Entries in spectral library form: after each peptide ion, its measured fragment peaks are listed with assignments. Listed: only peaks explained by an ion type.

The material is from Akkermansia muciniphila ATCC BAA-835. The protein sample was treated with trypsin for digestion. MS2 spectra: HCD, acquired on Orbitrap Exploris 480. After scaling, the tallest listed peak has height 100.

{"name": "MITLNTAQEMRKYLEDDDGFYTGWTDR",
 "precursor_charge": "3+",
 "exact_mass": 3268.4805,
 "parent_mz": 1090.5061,
 "ms2": [[104.053, 13, "immonium M"], [120.081, 10, "immonium F"], [159.092, 10, "immonium W"], [175.119, 34, "y1"], [187.144, 17, "IT-CO internal"], [215.140, 14, "IT internal"], [217.137, 100, "a2"], [245.132, 48, "b2"], [328.169, 28, "b3-H2O"], [346.180, 59, "b3"], [441.256, 13, "b4-H2O"], [634.297, 10, "y5"], [735.346, 19, "y6"], [847.432, 9, "b14²⁺"], [898.407, 23, "y7"], [969.483, 14, "b16²⁺"], [1084.522, 13, "b18²⁺"], [1102.509, 40, "y9"], [1134.520, 9, "y18²⁺"], [1199.537, 12, "y10-H2O"], [1217.530, 17, "y10"], [1298.597, 11, "y21²⁺"], [1332.557, 17, "y11"], [1349.107, 14, "y22²⁺"], [1397.621, 17, "y23-NH3²⁺"], [1406.125, 24, "y23²⁺"], [1462.683, 10, "y24²⁺"], [1504.685, 11, "y25-NH3²⁺"], [1513.187, 12, "y25²⁺"]]}
Posterior probability: 0.99

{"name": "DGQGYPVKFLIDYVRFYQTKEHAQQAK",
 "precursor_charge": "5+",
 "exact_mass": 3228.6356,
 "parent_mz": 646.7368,
 "ms2": [[101.071, 32, "immonium Q"], [102.055, 12, "immonium E"], [110.072, 24, "immonium H"], [120.081, 58, "immonium F"], [129.102, 100, "y1-H2O"], [136.076, 43, "immonium Y"], [145.061, 27, "a2"], [147.113, 19, "y1"], [173.056, 31, "b2"], [301.116, 14, "b3"], [325.225, 14, "PVK internal"], [545.308, 15, "y5"], [632.994, 31, "y15³⁺"], [671.339, 46, "y16³⁺"], [709.033, 56, "y17³⁺"], [746.732, 30, "y18³⁺"], [795.751, 36, "y19³⁺"], [811.408, 15, "y7"], [838.456, 42, "y20³⁺"], [871.478, 13, "y21³⁺"], [903.818, 29, "y22³⁺"], [1063.045, 17, "y17²⁺"]]}
Posterior probability: 0.99

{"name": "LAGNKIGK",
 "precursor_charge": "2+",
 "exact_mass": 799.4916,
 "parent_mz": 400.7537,
 "ms2": [[129.102, 45, "y1-H2O"], [130.086, 3, "y1-NH3"], [147.113, 5, "y1"], [157.134, 55, "a2"], [185.129, 29, "b2"], [204.134, 13, "y2"], [243.110, 4, "AGN internal"], [243.146, 4, "NK internal"], [300.167, 7, "GNK internal"], [308.691, 9, "y6²⁺"], [317.219, 10, "y3"], [344.211, 34, "y7²⁺"], [371.202, 13, "AGNK internal"], [392.238, 2, "prec-NH3²⁺"], [413.250, 20, "GNKI internal"], [445.311, 7, "y4"], [456.292, 3, "a5"], [466.276, 5, "b5-H2O"], [467.262, 4, "b5-NH3"], [484.288, 20, "b5"], [559.361, 7, "y5"], [597.375, 2, "b6"], [599.356, 5, "y6-NH3"], [616.378, 94, "y6"], [687.415, 100, "y7"]]}
Posterior probability: 0.99

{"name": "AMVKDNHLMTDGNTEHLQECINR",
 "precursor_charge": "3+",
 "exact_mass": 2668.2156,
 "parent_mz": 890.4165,
 "ms2": [[110.071, 34, "immonium H"], [175.090, 28, "a2"], [175.119, 20, "y1"], [203.085, 46, "b2"], [228.170, 18, "VK internal"], [480.220, 10, "DNHL internal"], [505.257, 27, "y4"], [506.753, 67, "y8²⁺"], [545.273, 21, "b5"], [571.277, 13, "b10²⁺"], [621.795, 19, "y10²⁺"], [634.296, 37, "y5"], [659.318, 15, "b6"], [698.823, 11, "y12-NH3²⁺"], [707.330, 68, "y12²⁺"], [762.356, 100, "y6"], [764.844, 20, "b14²⁺"], [790.034, 42, "y20³⁺"], [796.377, 30, "b7"], [815.371, 31, "y14²⁺"], [823.058, 40, "y21³⁺"], [829.368, 10, "b15²⁺"], [875.439, 90, "y7"], [880.891, 50, "y15²⁺"], [884.412, 60, "prec-H2O³⁺"], [897.901, 28, "b16²⁺"], [909.459, 31, "b8"], [937.433, 37, "y16²⁺"], [954.445, 22, "b17²⁺"], [1005.959, 29, "y17²⁺"], [1012.497, 59, "y8"], [1040.511, 18, "b9"], [1054.479, 12, "y18-NH3²⁺"], [1062.984, 26, "y18²⁺"], [1111.991, 10, "y19-NH3²⁺"], [1120.502, 49, "y19²⁺"], [1141.542, 27, "b10"], [1176.033, 11, "y20-NH3²⁺"], [1184.538, 29, "y20²⁺"], [1256.570, 24, "b11"], [1413.668, 15, "y12"]]}
Posterior probability: 0.99

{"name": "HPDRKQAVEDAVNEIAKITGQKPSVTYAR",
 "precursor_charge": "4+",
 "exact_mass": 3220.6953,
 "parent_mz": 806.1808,
 "ms2": [[110.071, 91, "immonium H"], [175.119, 15, "y1"], [235.119, 13, "b2"], [397.214, 16, "y7²⁺"], [466.757, 17, "b8²⁺"], [588.792, 17, "b10²⁺"], [624.310, 30, "b11²⁺"], [673.848, 34, "b12²⁺"], [760.443, 15, "y14²⁺"], [771.918, 13, "y28⁴⁺"], [793.421, 92, "y7"], [795.401, 51, "b14²⁺"], [801.691, 23, "prec-H2O⁴⁺"], [801.928, 68, "prec-NH3⁴⁺"], [802.178, 86, "prec-NH3⁴⁺ M+1"], [810.438, 20, "b22³⁺"], [816.972, 14, "y15²⁺"], [851.932, 17, "b15²⁺"], [852.431, 21, "b15²⁺ M+1"], [887.448, 20, "b16²⁺"], [938.522, 34, "y17²⁺"], [1028.892, 45, "y28³⁺"], [1029.225, 100, "y28³⁺ M+1"], [1081.078, 13, "y20²⁺"], [1106.601, 19, "y10"], [1145.589, 56, "y21²⁺"], [1207.651, 23, "y11"]]}
Posterior probability: 0.99